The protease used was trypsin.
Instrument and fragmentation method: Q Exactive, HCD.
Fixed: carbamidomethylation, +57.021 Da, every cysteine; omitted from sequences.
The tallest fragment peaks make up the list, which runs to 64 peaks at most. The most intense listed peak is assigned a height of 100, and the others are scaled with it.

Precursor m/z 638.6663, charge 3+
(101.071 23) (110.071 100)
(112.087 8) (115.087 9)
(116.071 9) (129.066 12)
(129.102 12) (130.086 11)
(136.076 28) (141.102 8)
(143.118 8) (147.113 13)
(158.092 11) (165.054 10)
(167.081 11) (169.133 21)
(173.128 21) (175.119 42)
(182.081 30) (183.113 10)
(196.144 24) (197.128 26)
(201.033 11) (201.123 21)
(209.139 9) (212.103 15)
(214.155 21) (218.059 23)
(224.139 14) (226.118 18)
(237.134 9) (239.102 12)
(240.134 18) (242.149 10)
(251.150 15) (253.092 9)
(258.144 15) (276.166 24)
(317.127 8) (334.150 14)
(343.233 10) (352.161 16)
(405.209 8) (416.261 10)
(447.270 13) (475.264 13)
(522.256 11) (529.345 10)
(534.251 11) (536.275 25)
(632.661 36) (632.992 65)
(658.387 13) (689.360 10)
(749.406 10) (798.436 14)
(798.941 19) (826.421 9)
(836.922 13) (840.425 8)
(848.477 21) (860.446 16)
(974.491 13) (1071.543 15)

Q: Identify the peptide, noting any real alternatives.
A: QLLHVDHPNSDEILQR (prob. 99%)

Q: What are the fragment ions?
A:
m/z 101.071: a1
m/z 110.071: imm H
m/z 112.087: imm R-NH3
m/z 158.092: y1-NH3
m/z 175.119: y1
m/z 209.139: int HV-CO
m/z 212.103: int PN
m/z 214.155: a2
m/z 224.139: b2-H2O
m/z 237.134: int HV
m/z 242.149: b2
m/z 251.150: int LH
m/z 253.092: int DH
m/z 352.161: int HVD
m/z 416.261: y3
m/z 475.264: b4-NH3
m/z 529.345: y4
m/z 536.275: y9++
m/z 632.661: prec-H2O+++
m/z 632.992: prec-NH3+++
m/z 658.387: y5
m/z 689.360: b6-NH3
m/z 826.421: b7-NH3
m/z 836.922: y14++
m/z 860.446: y7
m/z 974.491: y8
m/z 1071.543: y9

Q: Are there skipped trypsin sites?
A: None were missed.